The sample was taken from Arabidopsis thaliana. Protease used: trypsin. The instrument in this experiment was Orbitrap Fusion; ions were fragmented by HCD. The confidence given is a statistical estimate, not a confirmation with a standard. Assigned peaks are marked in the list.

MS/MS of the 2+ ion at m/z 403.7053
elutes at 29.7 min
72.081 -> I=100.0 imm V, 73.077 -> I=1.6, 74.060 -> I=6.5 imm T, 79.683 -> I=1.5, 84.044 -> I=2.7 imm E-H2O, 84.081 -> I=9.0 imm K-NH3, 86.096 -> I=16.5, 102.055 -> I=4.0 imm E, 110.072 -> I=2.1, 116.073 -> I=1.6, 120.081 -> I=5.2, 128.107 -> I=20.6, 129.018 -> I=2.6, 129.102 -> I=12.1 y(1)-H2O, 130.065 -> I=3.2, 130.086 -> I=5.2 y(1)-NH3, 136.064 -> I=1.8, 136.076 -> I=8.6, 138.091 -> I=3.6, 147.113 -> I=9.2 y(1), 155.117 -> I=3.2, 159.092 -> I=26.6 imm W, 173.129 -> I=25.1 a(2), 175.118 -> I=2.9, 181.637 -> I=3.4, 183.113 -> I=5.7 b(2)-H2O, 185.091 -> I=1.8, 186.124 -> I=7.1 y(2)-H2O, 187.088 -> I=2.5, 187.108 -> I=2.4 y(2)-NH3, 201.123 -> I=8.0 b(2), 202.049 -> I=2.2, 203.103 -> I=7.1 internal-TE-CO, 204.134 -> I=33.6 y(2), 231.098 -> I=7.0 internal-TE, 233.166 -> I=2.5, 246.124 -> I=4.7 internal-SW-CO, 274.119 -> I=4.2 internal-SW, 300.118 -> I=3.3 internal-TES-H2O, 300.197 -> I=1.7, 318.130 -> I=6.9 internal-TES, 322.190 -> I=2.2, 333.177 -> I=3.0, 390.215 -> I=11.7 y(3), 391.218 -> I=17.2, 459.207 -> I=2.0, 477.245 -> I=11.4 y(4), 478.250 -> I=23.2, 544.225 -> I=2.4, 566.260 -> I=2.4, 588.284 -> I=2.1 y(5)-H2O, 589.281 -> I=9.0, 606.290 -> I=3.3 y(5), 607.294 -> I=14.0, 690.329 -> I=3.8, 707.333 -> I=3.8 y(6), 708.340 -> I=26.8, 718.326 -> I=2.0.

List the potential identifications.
{"VTESWGK": "99%"}

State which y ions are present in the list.
y1, y2, y3, y4, y5 and y6.

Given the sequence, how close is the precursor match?
The expected m/z is 403.7058, making the error -1.2 ppm.

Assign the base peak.
At m/z 72.081: imm V, corresponding to the immonium ion of valine.